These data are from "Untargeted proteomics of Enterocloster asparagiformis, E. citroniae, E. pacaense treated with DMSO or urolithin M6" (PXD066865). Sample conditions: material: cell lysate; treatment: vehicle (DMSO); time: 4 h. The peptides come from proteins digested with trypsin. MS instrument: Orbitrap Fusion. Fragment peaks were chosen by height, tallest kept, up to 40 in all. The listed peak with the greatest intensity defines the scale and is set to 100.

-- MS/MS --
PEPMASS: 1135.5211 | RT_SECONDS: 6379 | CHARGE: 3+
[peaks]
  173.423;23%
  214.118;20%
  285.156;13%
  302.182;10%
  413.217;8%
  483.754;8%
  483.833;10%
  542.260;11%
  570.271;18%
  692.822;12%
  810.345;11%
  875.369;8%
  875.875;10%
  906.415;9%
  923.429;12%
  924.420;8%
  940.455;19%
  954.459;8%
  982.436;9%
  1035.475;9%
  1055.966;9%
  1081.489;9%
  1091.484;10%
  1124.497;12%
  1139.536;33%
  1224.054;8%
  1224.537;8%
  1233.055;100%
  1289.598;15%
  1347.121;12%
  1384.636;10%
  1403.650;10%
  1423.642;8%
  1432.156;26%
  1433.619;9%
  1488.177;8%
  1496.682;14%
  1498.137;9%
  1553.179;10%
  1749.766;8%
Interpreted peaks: [(1139.54, "y10"), (570.27, "y10++"), (1384.64, "y13"), (692.82, "y13++"), (1749.77, "y16"), (875.37, "y16++"), (982.44, "y18++"), (1055.97, "y19++"), (1091.48, "y20++"), (1233.06, "y23++"), (1289.60, "y24++"), (1403.65, "y26++"), (1432.16, "y27++"), (1496.68, "y28++"), (214.12, "b2"), (285.16, "b3"), (413.22, "b4"), (542.26, "b5"), (940.46, "b9"), (1224.05, "y23-H2O++"), (1224.54, "y23-NH3++"), (1423.64, "y27-NH3++"), (1488.18, "y28-NH3++"), (810.35, "b8-NH3"), (923.43, "b9-NH3"), (875.88, "y16++ isotope")]
Leading candidate: VNAQEGNNLPVSAFVDYSDGSTPSGSSAYEK(+58.01)R
How sure: doubtful